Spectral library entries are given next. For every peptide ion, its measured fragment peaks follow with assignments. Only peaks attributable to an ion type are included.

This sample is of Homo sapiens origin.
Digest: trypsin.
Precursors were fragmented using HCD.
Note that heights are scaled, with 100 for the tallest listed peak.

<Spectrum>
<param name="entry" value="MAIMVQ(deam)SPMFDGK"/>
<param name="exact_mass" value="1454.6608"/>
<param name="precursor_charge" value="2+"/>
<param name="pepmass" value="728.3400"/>
<MZ>104.0530 120.0808 129.1021 147.1126 157.1334 175.0897 185.1278 187.1073 201.1229 203.0845 203.1208 204.1339 217.1364 229.1000 229.1182 231.1155 245.1310 302.1339 316.1681 319.1606 466.2284 491.1947 676.3107 694.3209 781.3530 892.3828 910.3947 1009.4632 1140.5034</MZ>
<intensity>28 23 15 8 10 41 12 74 12 100 12 19 18 10 11 9 14 93 68 16 31 32 12 71 52 17 42 43 34</intensity>
<annotation>"immonium M" "immonium F" "y1-H2O" "y1" "internal-AI-CO" "a2" "internal-AI" "y2-NH3" "internal-VQ(deam)-CO" "b2" "internal-MV-CO" "y2" "internal-IM-CO" "internal-PM" "internal-VQ(deam)" "internal-MV" "internal-IM" "y3-NH3" "b3" "y3" "y4" "internal-PMFD" "y6-H2O" "y6" "y7" "y8-H2O" "y8" "y9" "y10"</annotation>
</Spectrum>
P(correct): 99%